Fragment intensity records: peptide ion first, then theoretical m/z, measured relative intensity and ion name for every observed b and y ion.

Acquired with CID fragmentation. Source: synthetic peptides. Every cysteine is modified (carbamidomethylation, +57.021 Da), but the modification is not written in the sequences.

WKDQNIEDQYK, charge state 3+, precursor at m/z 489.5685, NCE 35
158.0944:200 = b2²⁺
310.1761:300 = y2
315.1815:100 = b2
336.6586:400 = b5²⁺
341.6558:300 = y5²⁺
393.2007:2600 = b6²⁺
398.1978:600 = y6²⁺
430.2085:100 = b3
438.2347:400 = y3
455.2193:100 = y7²⁺
457.7220:1600 = b7²⁺
515.2354:200 = b8²⁺
553.2617:2800 = y4
558.2671:300 = b4
576.7620:300 = y9²⁺
640.8095:1300 = y10²⁺
660.7964:100 = b10²⁺
672.3100:1200 = b5
682.3043:10000 = y5
785.3940:200 = b6
795.3883:700 = y6

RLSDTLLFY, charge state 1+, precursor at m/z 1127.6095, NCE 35
357.2245:400 = b3
442.2336:200 = y3
472.2514:10000 = b4
555.3177:300 = y4
573.2991:600 = b5
686.3832:700 = b6
771.3923:1400 = y6
799.4672:1899 = b7
946.5356:5498 = b8

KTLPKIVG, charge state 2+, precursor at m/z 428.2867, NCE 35
175.1077:3701 = y2
230.1499:900 = b2
257.1734:200 = y5²⁺
284.6945:200 = b5²⁺
288.1918:1100 = y3
313.7154:600 = y6²⁺
341.2365:1100 = b6²⁺
343.2340:2700 = b3
364.2393:200 = y7²⁺
390.7707:8301 = b7²⁺
416.2867:1300 = y4
440.2867:400 = b4
513.3395:5801 = y5
568.3817:2200 = b5
626.4236:4099 = y6
681.4658:3601 = b6
727.4713:10000 = y7

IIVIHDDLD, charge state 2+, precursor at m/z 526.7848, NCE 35
227.1754:2400 = b2
247.1288:400 = y2
326.2438:600 = b3
346.2105:100 = b6²⁺
362.1558:100 = y3
364.1665:500 = y6²⁺
403.7240:600 = b7²⁺
413.7007:1801 = y7²⁺
439.3279:600 = b4
460.2660:3401 = b8²⁺
470.2427:4600 = y8²⁺
477.1827:400 = y4
576.3868:200 = b5
614.2416:500 = y5
691.4138:300 = b6
727.3257:1400 = y6
806.4407:2800 = b7
826.3941:10000 = y7
919.5247:3301 = b8
939.4782:300 = y8

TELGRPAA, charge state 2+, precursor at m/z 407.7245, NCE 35
231.0975:6299 = b2
258.1448:400 = y3
292.6794:200 = y6²⁺
327.6821:400 = b6²⁺
344.1816:1300 = b3
357.2007:100 = y7²⁺
363.2007:700 = b7²⁺
401.2031:600 = b4
471.2674:2800 = y5
557.3042:500 = b5
584.3515:10000 = y6

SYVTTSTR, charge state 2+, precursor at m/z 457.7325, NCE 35
175.1190:400 = y1
251.1026:6001 = b2
276.1666:700 = y2
283.1506:200 = y5²⁺
332.6848:600 = y6²⁺
350.1711:3799 = b3
363.1987:1600 = y3
414.2165:500 = y7²⁺
451.2187:1000 = b4
464.2463:1600 = y4
552.2664:400 = b5
565.2940:7598 = y5
639.2985:300 = b6
664.3624:10000 = y6
740.3461:200 = b7

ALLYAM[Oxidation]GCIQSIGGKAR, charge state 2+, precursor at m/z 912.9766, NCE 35
298.2125:900 = b3
374.2510:500 = y3
431.2725:1600 = y4
461.2758:700 = b4
488.2939:9102 = y5
532.3130:1100 = b5
545.2953:200 = y10²⁺
573.8060:500 = y11²⁺
601.3780:2800 = y6
647.3237:1801 = y12²⁺
679.3484:900 = b6
682.8423:3799 = y13²⁺
688.4100:6802 = y7
736.3698:600 = b7
764.3740:10000 = y14²⁺
790.4022:400 = b15²⁺
816.4686:5498 = y8
820.9160:8501 = y15²⁺
825.9207:600 = b16²⁺
877.4580:1700 = y16²⁺
896.4005:1801 = b8
929.5527:3501 = y9
1009.4846:1600 = b9
1089.5834:2500 = y10
1137.5431:1500 = b10
1146.6049:8999 = y11
1224.5752:700 = b11
1293.6403:4900 = y12
1337.6592:900 = b12
1364.6774:4500 = y13
1394.6807:300 = b13
1451.7021:100 = b14
1527.7406:1400 = y14
1579.7971:600 = b15
1640.8247:200 = y15
1650.8342:1200 = b16

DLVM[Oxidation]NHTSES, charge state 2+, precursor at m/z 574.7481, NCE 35
229.1183:1000 = b2
235.0925:600 = y2
328.1867:700 = b3
363.6656:200 = b6²⁺
414.1895:200 = b7²⁺
423.1722:500 = y4
457.7055:300 = b8²⁺
460.6925:1700 = y8²⁺
475.2221:800 = b4
517.2346:400 = y9²⁺
522.2267:10000 = b9²⁺
560.2311:300 = y5
674.2740:700 = y6
726.3239:800 = b6
821.3094:2400 = y7
827.3716:700 = b7
914.4036:1400 = b8
920.3778:1600 = y8
1043.4463:500 = b9

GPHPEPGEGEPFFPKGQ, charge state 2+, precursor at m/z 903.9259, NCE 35
292.1404:1700 = b3
332.1928:1100 = y3
429.2456:6699 = y4
475.2425:100 = y8²⁺
518.2358:1300 = b5
568.2745:100 = y10²⁺
576.3140:1700 = y5
596.7853:300 = y11²⁺
645.3117:300 = y12²⁺
672.3100:700 = b7
689.8068:900 = b13²⁺
758.3594:2500 = y14²⁺
801.3526:900 = b8
802.3806:400 = b15²⁺
820.4352:4700 = y7
826.8888:10000 = y15²⁺
830.8914:3101 = b16²⁺
858.3741:800 = b9
875.4152:1899 = y16²⁺
987.4166:4099 = b10
1006.4993:800 = y9
1084.4694:200 = b11
1135.5419:200 = y10
1231.5378:2500 = b12
1289.6161:3501 = y12
1378.6062:7998 = b13
1418.6587:500 = y13
1515.7114:5098 = y14
1660.7754:300 = b16

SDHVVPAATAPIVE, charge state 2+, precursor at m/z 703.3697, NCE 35
247.1288:1000 = y2
340.1252:200 = b3
439.1936:900 = b4
439.7220:300 = b9²⁺
457.2657:6602 = y4
475.2405:400 = b10²⁺
523.7669:900 = b11²⁺
528.3028:1600 = y5
538.2620:5801 = b5
580.3090:5098 = b12²⁺
602.3402:200 = y12²⁺
629.3505:10000 = y6
629.8431:7300 = b13²⁺
635.3148:200 = b6
659.8537:1899 = y13²⁺
771.4247:100 = y8
777.3890:1600 = b8
868.4775:6001 = y9
878.4366:1700 = b9
949.4738:8198 = b10
967.5459:300 = y10
1159.6106:2500 = b12
1258.6790:500 = b13

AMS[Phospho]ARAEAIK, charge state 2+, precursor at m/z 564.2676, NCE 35
203.0849:900 = b2
260.1969:1700 = y2
299.1144:200 = b5²⁺
331.2340:4700 = y3
334.6329:200 = b6²⁺
344.2110:100 = y6²⁺
370.0832:3101 = b3
379.7296:6201 = y7²⁺
399.1542:300 = b7²⁺
434.6728:500 = b8²⁺
441.1204:400 = b4
460.2766:700 = y4
463.2288:10000 = y8²⁺
491.2148:500 = b9²⁺
528.7490:1300 = y9²⁺
531.3137:3701 = y5
597.2214:1600 = b5
668.2585:500 = b6
687.4148:1600 = y6
758.4519:6499 = y7
797.3011:3301 = b7
868.3383:1899 = b8
925.4503:1600 = y8
981.4224:6401 = b9